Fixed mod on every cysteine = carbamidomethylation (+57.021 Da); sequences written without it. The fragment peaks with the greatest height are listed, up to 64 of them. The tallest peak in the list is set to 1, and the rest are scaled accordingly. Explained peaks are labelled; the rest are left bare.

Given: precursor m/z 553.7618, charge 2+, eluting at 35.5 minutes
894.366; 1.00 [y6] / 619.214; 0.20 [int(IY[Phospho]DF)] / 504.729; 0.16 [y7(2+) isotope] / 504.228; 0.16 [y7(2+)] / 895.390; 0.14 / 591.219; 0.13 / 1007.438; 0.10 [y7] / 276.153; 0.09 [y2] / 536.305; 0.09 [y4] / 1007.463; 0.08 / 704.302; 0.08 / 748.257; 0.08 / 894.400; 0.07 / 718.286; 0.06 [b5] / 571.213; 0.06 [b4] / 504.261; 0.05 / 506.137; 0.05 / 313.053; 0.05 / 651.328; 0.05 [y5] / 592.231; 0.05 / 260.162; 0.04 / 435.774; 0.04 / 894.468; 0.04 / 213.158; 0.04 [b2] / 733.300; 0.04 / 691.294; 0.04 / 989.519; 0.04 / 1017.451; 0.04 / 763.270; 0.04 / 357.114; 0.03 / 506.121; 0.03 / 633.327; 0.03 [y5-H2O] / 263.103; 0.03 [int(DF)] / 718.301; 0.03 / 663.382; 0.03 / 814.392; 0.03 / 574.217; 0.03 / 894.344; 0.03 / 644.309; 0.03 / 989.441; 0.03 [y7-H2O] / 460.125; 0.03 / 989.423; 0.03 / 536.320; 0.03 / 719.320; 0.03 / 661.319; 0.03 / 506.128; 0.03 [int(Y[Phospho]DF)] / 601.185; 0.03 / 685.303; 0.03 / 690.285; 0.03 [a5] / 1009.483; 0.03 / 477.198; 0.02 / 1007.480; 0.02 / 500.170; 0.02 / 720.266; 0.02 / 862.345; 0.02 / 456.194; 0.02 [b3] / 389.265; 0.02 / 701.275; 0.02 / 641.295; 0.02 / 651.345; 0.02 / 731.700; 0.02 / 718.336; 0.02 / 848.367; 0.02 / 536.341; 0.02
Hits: {"VIY[Phospho]DFIEK": "99%"}
Precursor mass error: -0.6 ppm; Cleavages seen: 6 of 7; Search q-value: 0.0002; From protein: Actin nucleation-promoting factor WASL (WASL, O00401); Residues: 254-261; Taxon: Homo sapiens; Order not shown by the fragments: E7-K8

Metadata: The sample was prepared from Homo sapiens. Protease for the digest: trypsin.